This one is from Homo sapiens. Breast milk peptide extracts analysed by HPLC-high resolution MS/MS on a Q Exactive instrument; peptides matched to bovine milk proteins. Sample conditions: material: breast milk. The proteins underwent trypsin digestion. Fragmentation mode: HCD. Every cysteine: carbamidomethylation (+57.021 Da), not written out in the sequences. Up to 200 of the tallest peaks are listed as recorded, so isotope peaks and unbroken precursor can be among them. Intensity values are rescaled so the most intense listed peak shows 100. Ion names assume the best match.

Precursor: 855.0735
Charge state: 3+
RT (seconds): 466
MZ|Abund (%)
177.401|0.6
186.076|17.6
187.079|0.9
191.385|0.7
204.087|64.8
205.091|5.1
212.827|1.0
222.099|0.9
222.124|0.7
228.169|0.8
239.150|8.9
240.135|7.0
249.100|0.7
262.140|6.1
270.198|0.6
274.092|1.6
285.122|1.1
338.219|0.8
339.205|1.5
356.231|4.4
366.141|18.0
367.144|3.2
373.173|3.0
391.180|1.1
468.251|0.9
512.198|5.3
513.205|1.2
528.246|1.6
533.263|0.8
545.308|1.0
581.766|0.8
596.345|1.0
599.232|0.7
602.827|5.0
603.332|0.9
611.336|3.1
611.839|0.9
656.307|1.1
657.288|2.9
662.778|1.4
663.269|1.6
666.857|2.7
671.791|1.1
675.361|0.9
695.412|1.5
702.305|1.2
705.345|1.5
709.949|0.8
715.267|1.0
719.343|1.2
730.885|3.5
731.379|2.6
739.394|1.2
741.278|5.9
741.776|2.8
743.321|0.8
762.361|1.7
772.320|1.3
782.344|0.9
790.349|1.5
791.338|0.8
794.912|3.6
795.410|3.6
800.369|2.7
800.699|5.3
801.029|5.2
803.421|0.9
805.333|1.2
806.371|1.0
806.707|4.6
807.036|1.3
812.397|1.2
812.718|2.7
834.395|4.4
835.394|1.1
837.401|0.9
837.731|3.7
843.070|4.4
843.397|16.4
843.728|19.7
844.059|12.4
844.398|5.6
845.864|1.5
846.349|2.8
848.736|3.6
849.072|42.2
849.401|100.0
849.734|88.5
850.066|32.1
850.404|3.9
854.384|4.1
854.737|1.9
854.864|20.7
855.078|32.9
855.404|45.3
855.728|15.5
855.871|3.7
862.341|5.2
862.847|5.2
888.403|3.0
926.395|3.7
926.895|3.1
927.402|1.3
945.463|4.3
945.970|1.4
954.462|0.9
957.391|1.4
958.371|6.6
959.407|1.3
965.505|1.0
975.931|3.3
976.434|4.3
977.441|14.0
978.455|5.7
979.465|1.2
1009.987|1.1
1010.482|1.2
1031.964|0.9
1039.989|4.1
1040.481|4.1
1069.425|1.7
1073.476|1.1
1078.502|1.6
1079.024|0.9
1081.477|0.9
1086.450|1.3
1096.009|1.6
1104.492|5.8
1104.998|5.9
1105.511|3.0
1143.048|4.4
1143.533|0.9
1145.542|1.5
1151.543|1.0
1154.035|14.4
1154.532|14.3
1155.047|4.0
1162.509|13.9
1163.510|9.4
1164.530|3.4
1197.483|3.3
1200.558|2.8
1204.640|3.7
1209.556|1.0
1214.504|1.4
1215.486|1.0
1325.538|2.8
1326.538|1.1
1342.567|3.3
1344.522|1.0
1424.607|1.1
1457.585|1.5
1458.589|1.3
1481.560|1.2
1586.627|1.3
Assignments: 239.150: b2-H2O; 240.135: b2-NH3; 262.140: y2; 338.219: b3-H2O; 339.205: b3-NH3; 356.231: b3; 373.173: y3-H2O; 391.180: y3; 468.251: b4-NH3; 528.246: y4; 545.308: b9-NH3^2+; 596.345: b5-NH3; 599.232: y10-NH3^2+; 602.827: b10-NH3^2+; 603.332: b10-NH3^2+ M+1; 611.336: b10^2+; 611.839: b10^2+ M+1; 657.288: y5; 662.778: y11-H2O^2+; 663.269: y11-NH3^2+; 666.857: b11-NH3^2+; 671.791: y11^2+; 675.361: b11^2+; 695.412: b6-NH3; 730.885: b12-NH3^2+; 739.394: b12^2+; 772.320: y6; 794.912: b13-NH3^2+; 795.410: b13-NH3^2+ M+1; 803.421: b13^2+; 849.072: p-H2O^3+; 849.401: p-NH3^3+; 849.734: p-NH3^3+ M+1; 850.066: p-NH3^3+ M+2; 850.404: p-NH3^3+ M+3; 855.078: p^3+; 855.404: p^3+ M+1; 862.341: y14^2+; 862.847: y14^2+ M+1; 926.395: y15^2+; 926.895: y15^2+ M+1; 927.402: y15^2+ M+2; 945.463: b16-NH3^2+; 945.970: b16-NH3^2+ M+1; 958.371: y8; 975.931: y16^2+; 976.434: y16^2+ M+1; 1009.987: b17-NH3^2+; 1010.482: b17-NH3^2+ M+1; 1039.989: y17^2+; 1069.425: y9-NH3; 1078.502: b18-NH3^2+; 1086.450: y9; 1104.492: y18^2+; 1104.998: y18^2+ M+1; 1143.048: b19-NH3^2+; 1145.542: y19-NH3^2+; 1151.543: b19^2+; 1154.035: y19^2+; 1154.532: y19^2+ M+1; 1197.483: y10-NH3; 1200.558: b20-NH3^2+; 1204.640: b10-NH3; 1209.556: y20-NH3^2+; 1214.504: y10; 1325.538: y11-NH3; 1326.538: y11-NH3 M+1; 1342.567: y11; 1457.585: y12; 1458.589: y12 M+1; 1586.627: y13
Assignment: QKVEKVKHEDQQQGEDEHQ(deam)DK [confident]
Chemical formula: C105H167N33O42
Precursor mass error: +1.6 ppm
Bond coverage: 17 of 20
Protein's organism: Homo sapiens
Precursor neutral mass: 2562.199 Da
Order taken from the database: Q1-K2, G14-E15, D20-K21